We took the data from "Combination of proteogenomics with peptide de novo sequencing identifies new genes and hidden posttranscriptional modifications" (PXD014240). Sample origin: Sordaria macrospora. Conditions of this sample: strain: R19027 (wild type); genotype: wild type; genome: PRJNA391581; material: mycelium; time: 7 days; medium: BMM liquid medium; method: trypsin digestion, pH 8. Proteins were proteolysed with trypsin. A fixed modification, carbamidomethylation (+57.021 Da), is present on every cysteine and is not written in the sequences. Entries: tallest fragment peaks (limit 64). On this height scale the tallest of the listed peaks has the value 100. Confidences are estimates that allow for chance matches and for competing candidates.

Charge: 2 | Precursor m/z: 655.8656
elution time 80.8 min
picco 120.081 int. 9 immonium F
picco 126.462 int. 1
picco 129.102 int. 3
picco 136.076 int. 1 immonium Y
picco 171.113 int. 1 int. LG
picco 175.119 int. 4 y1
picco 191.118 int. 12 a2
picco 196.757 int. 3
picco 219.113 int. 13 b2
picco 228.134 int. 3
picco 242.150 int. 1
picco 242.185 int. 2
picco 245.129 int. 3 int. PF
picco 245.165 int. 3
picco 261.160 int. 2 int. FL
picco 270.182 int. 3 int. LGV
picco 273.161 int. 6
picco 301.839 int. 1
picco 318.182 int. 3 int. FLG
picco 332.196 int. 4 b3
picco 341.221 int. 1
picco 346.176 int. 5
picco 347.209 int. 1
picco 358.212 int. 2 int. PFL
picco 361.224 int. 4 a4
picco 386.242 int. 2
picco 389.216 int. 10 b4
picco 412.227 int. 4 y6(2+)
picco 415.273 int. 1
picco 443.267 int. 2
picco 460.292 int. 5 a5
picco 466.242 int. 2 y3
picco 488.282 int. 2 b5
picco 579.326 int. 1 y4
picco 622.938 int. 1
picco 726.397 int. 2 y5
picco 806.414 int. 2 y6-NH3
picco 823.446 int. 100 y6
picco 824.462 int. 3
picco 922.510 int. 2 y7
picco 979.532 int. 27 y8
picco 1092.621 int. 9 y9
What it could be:
* AFLGVPFLYQR (confident)
PTMs: none
Share of listed intensity explained: 85%
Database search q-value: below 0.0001